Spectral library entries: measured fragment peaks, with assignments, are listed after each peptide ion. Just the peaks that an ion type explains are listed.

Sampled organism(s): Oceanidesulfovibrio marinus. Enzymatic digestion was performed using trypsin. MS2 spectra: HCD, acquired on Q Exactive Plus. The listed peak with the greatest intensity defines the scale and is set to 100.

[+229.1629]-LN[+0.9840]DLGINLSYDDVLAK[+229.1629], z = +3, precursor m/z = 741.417
136.076 17 immonium Y
230.170 28 tag ion
343.253 14 b1
376.275 100 y1
447.312 38 y2
560.396 27 y3
642.439 7 y4-NH3
743.411 14 b5
856.496 12 b6
970.539 12 b7
1083.626 6 b8
Estimated probability: 90%

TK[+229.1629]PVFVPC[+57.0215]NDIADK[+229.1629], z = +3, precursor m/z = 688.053
120.081 27 immonium F
133.043 11 immonium C(cam)
169.133 37 internal-PV-CO
197.128 45 internal-PV
230.096 13 internal-PC[+57.0215]-CO
230.170 54 tag ion
258.090 32 internal-PC[+57.0215]
344.196 26 internal-PVF
372.133 10 internal-PC[+57.0215]N
376.275 94 y1
392.749 13 b5-H2O^2
401.754 19 b5^2
441.303 10 b2-H2O
442.282 18 b2-NH3
451.288 15 b6^2
459.312 67 b2
487.160 51 internal-PC[+57.0215]ND
491.302 34 y2
562.339 100 y3
572.780 10 y8-NH3^2
581.291 72 y8^2
600.244 8 internal-PC[+57.0215]NDI
655.433 19 b4
675.423 30 y4
774.508 10 a5
790.450 12 y5
802.501 50 b5
873.575 14 a6
901.570 67 b6
904.495 18 y6
1064.524 10 y7
1161.576 58 y8
Estimated probability: 99%